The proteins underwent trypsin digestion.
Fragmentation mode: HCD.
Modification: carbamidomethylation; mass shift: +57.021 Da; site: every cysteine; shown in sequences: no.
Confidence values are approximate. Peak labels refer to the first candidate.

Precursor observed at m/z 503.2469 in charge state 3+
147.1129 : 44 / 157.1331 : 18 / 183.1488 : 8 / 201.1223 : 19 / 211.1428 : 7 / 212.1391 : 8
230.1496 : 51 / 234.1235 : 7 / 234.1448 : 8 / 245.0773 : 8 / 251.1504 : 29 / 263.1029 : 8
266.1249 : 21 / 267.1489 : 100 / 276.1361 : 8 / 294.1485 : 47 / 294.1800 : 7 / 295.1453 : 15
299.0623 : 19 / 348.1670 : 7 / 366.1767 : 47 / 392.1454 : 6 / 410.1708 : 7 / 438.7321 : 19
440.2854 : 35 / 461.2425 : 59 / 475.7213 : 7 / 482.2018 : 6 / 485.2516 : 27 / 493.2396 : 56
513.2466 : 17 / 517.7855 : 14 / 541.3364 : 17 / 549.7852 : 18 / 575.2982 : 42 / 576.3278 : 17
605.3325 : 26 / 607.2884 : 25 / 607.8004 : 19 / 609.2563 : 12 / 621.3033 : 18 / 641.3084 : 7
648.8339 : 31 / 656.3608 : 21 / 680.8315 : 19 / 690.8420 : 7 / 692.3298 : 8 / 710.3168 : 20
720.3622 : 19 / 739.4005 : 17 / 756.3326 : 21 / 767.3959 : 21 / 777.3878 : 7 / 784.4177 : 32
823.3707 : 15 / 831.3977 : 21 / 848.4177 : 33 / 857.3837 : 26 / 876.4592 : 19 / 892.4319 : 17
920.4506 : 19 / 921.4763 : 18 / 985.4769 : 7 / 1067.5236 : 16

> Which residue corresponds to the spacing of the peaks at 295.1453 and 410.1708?
A residue mass of 115.0269, that of aspartate (D), matches the observed gap of 115.0255.

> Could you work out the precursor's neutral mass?
Take the m/z, subtract 1.00728, multiply what remains by 3, and you get 1506.719 Da.

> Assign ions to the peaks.
267.1489	a2
461.2425	y8-CH4SO++
493.2396	y8++
230.1496	y2-CH4SO
294.1485	y2
366.1767	DLH internal
147.1129	y1
440.2854	y4-CH4SO
848.4177	y7
784.4177	y7-CH4SO
648.8339	y11-CH4SO++
605.3325	y5
831.3977	y7-NH3
656.3608	y6-CH4SO
720.3622	y6
680.8315	y11++
607.8004	b10++
921.4763	y8-CH4SO
549.7852	y9++
513.2466	FDLH internal
541.3364	y5-CH4SO
295.1453	b2
517.7855	y9-CH4SO++
276.1361	y2-H2O
985.4769	y8
410.1708	b3
482.2018	HQDT internal

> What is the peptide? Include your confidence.
FFDLHQDTPLM(+15.99)K
Estimated probability: 99%
Next best: none in contention

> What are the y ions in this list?
y1, y2, y5, y6, y7, y8, y9 and y11.

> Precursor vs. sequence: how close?
The mass error is +0.8 ppm, as the calculated m/z is 503.2465.

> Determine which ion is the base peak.
Peak m/z 267.1489 -> a2: the first 2 residues (FF), charge 1+, minus CO.